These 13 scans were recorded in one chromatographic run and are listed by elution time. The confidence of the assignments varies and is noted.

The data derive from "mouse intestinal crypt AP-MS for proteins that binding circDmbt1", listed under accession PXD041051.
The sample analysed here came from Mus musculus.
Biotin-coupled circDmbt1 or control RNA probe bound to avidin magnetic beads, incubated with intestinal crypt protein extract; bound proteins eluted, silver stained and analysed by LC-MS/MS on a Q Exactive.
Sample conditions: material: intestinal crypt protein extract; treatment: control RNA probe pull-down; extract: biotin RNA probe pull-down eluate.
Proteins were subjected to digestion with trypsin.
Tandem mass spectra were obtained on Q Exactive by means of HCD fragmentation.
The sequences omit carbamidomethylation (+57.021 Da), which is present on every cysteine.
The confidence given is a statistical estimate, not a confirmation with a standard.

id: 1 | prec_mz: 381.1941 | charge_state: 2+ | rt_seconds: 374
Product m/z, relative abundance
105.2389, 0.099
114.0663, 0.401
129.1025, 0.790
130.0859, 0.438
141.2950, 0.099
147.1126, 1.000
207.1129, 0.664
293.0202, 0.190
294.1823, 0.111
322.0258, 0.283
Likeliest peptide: KGGDAEGK, tentative, 40%
Identified fragments:
y(1)-H2O+ 129.1025
y(1)-NH3+ 130.0859
y(1)+ 147.1126

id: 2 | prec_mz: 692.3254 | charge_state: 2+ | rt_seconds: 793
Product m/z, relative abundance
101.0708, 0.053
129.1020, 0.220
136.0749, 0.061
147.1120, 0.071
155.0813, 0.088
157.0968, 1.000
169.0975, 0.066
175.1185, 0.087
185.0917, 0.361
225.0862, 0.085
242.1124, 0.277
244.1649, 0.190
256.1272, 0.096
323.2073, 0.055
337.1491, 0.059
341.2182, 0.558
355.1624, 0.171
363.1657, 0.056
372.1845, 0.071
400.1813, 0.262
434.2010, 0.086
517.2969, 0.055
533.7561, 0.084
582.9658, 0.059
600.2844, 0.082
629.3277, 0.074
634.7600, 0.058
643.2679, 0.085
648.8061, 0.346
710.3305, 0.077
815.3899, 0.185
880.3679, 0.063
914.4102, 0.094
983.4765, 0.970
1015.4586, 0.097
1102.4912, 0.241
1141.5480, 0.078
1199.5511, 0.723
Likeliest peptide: unidentified

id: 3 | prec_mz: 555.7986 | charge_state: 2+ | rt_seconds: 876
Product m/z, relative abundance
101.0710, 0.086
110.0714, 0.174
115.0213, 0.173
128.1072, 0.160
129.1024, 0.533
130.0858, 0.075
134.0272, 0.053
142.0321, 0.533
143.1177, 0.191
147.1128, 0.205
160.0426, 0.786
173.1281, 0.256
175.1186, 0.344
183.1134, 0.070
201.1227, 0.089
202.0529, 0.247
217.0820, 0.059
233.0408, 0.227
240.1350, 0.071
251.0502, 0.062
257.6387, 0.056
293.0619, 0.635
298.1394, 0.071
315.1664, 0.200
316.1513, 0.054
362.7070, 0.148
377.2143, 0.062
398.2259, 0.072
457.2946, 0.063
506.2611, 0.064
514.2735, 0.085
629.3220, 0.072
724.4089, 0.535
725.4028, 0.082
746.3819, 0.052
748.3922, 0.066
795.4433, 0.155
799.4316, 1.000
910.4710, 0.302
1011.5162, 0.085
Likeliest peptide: VTDAPIHTTR, fairly confident, 95%
Calculated mass: 1109.5829 Da; Cleavages seen: 7 of 9; Protein's organism: Mus musculus; Order not shown by the fragments: P5-I6
Identified fragments:
H immonium 110.0714
a(2)+ 173.1281
y(1)+ 175.1186
b(2)-H2O+ 183.1134
b(2)+ 201.1227
b(3)-H2O+ 298.1394
b(3)+ 316.1513
y(6)++ 362.7070
y(3)+ 377.2143
y(7)++ 398.2259
y(9)++ 506.2611
y(4)+ 514.2735
y(6)+ 724.4089
y(7)+ 795.4433
y(8)+ 910.4710
y(9)+ 1011.5162

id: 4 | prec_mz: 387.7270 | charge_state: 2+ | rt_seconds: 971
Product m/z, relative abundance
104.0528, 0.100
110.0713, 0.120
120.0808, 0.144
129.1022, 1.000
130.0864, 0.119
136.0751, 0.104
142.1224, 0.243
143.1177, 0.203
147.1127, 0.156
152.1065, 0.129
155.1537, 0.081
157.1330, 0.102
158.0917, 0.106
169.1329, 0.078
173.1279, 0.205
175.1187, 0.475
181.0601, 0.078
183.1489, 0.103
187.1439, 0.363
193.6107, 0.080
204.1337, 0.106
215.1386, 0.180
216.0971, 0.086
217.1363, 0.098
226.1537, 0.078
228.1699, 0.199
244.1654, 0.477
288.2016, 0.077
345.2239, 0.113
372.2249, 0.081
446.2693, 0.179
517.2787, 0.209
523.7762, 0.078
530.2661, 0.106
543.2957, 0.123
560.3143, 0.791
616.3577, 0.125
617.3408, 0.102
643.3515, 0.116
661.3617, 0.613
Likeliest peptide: LTNTGLR, fairly confident, 95%
Calculated mass: 773.4396 Da; Cleavages seen: 6 of 6; Protein's organism: Mus musculus; Order not shown by the fragments: none
Identified fragments:
y(1)-NH3+ 158.0917
y(1)+ 175.1187
a(2)+ 187.1439
b(2)+ 215.1386
y(2)+ 288.2016
y(3)+ 345.2239
y(4)+ 446.2693
y(5)+ 560.3143
y(6)-H2O+ 643.3515
y(6)+ 661.3617

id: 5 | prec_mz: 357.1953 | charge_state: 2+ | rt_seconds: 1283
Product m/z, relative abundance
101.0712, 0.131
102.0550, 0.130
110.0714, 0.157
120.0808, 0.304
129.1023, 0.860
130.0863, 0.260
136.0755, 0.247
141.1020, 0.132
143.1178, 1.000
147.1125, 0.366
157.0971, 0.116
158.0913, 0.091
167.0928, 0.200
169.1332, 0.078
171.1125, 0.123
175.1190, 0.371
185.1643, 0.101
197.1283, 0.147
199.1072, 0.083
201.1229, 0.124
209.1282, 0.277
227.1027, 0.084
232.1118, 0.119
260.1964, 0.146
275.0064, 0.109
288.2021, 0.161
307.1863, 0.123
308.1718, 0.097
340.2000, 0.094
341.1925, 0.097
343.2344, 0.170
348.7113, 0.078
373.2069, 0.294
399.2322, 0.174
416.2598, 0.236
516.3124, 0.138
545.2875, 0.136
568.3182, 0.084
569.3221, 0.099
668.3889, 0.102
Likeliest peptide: unassigned

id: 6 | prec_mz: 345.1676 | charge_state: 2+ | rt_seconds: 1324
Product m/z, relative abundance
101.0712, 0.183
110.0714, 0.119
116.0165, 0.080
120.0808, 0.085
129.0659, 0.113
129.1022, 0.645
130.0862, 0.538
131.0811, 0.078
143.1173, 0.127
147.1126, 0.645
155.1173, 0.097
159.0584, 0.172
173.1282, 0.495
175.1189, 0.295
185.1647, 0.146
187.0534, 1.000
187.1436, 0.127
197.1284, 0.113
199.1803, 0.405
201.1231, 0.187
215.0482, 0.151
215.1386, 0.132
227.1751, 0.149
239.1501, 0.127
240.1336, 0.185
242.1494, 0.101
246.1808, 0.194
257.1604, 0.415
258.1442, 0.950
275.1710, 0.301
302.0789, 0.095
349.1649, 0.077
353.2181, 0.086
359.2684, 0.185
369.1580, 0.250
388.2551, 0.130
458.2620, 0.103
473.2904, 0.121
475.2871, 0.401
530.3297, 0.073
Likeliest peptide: no reliable match

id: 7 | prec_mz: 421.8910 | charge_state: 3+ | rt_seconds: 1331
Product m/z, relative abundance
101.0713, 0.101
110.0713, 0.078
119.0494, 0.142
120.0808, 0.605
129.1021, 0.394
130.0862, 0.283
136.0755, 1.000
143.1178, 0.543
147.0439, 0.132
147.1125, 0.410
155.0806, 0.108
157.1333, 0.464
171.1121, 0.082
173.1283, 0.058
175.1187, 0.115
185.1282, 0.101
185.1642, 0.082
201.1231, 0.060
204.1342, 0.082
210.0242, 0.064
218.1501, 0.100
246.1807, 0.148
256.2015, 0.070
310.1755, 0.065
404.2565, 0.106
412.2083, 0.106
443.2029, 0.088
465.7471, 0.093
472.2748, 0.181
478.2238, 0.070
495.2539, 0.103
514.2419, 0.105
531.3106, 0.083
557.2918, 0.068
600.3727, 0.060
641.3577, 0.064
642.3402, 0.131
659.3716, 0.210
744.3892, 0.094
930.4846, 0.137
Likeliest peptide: YGISNEKPEVK, fairly confident, 95%
Calculated mass: 1262.6507 Da; Cleavages seen: 5 of 10; Protein's organism: Mus musculus; Order not shown by the fragments: Y1-I3, S4-E6, P8-E9
Identified fragments:
y(1)-H2O+ 129.1021
y(1)-NH3+ 130.0862
Y immonium 136.0755
y(1)+ 147.1125
y(2)+ 246.1807
y(8)++ 465.7471
y(4)+ 472.2748
y(5)+ 600.3727
y(8)+ 930.4846

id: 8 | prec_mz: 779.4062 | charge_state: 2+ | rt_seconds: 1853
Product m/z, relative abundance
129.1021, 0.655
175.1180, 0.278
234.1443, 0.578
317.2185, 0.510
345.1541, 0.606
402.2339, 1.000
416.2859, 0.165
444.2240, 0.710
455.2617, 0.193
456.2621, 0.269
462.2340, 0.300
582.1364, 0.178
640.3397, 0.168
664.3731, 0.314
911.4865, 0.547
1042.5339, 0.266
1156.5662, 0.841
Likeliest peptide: RPISADSAIMNPASK, fairly confident, 90%
Calculated mass: 1556.7981 Da; Cleavages seen: 5 of 14; Order not shown by the fragments: R1-D6, S7-I9, P12-A13, S14-K15
Identified fragments:
y(1)-H2O+ 129.1021
y(2)+ 234.1443
y(4)+ 402.2339
b(6)+ 640.3397
b(9)+ 911.4865
b(10)+ 1042.5339
b(11)+ 1156.5662

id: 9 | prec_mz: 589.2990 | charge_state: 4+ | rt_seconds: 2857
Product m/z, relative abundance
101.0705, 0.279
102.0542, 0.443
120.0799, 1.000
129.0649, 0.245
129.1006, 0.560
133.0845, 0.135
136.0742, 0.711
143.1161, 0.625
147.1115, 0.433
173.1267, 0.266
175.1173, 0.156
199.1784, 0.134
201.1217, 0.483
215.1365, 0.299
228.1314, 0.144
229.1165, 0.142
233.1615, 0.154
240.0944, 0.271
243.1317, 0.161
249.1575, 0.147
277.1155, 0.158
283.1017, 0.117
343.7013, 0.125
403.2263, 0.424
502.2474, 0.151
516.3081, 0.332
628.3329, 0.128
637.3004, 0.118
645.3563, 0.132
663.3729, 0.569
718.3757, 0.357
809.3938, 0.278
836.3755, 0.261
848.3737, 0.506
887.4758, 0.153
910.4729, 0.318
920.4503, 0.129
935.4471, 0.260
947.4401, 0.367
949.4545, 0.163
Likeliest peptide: not identified

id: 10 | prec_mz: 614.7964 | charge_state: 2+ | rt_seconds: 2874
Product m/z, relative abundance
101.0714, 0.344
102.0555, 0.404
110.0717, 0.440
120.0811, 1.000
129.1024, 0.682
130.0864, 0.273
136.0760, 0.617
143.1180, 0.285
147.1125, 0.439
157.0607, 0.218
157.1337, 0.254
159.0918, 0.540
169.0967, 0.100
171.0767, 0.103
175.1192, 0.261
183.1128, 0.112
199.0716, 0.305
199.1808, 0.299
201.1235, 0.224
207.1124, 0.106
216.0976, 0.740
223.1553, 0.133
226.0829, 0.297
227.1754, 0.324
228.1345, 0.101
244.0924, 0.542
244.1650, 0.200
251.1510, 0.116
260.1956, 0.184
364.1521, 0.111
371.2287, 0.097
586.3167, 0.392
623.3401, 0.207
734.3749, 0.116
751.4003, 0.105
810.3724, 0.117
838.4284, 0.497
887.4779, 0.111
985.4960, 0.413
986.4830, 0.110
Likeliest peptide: unknown

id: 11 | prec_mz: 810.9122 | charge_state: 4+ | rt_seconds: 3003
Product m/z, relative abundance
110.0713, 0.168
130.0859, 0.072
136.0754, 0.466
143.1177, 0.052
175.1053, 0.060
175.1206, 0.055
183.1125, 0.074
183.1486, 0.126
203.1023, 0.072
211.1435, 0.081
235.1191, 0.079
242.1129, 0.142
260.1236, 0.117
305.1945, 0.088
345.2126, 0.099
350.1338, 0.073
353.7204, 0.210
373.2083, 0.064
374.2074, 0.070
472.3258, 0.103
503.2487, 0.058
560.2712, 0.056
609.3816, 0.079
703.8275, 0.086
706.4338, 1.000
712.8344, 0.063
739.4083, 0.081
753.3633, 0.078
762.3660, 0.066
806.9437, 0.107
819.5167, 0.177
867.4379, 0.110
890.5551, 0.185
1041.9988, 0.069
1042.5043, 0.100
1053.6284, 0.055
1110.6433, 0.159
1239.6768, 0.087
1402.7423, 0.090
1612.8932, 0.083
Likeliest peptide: unknown

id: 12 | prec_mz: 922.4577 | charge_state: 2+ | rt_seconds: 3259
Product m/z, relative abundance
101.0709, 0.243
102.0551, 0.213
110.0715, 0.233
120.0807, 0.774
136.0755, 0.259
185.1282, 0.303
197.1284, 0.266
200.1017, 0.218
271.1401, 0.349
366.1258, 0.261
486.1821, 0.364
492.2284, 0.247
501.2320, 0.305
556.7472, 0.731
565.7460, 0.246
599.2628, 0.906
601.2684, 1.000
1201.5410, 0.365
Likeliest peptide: no peptide assigned

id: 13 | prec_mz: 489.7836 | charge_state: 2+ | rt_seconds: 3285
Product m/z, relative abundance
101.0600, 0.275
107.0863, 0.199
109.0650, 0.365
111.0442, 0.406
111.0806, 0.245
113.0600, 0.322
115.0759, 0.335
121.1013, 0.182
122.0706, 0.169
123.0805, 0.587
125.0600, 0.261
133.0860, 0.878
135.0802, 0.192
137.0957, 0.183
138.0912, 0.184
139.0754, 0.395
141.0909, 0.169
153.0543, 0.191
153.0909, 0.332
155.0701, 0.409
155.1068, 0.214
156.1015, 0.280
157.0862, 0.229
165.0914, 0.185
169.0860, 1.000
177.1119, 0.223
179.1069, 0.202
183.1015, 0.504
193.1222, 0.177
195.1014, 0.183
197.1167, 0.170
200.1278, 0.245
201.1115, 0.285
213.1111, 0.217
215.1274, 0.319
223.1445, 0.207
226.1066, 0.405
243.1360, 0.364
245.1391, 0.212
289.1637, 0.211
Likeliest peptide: no peptide assigned